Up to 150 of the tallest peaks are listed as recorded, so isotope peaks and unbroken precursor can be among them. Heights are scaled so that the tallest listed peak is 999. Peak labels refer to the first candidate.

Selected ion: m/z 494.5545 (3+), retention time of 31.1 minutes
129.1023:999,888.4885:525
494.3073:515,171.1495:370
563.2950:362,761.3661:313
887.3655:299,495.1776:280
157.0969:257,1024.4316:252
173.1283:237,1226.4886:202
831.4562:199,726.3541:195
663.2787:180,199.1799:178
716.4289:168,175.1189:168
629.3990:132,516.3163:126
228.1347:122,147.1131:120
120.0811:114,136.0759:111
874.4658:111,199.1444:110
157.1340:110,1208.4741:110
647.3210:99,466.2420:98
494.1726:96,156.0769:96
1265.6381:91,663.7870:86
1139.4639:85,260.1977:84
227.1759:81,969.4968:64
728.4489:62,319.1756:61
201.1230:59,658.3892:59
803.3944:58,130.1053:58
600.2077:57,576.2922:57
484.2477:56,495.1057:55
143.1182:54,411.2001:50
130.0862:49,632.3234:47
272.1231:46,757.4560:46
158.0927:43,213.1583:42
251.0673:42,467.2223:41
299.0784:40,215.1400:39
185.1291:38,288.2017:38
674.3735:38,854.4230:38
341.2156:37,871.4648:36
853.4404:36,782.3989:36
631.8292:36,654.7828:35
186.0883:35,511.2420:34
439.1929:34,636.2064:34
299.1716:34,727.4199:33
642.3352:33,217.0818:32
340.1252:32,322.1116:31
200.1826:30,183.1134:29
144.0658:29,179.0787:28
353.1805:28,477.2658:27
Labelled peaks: none
Putative IDs: not identified

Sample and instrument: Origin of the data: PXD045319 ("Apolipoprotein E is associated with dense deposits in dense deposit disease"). Origin (species): Homo sapiens. Conditions of this sample: material: laser-microdissected glomeruli (FFPE kidney biopsy). Proteolysis was carried out with trypsin.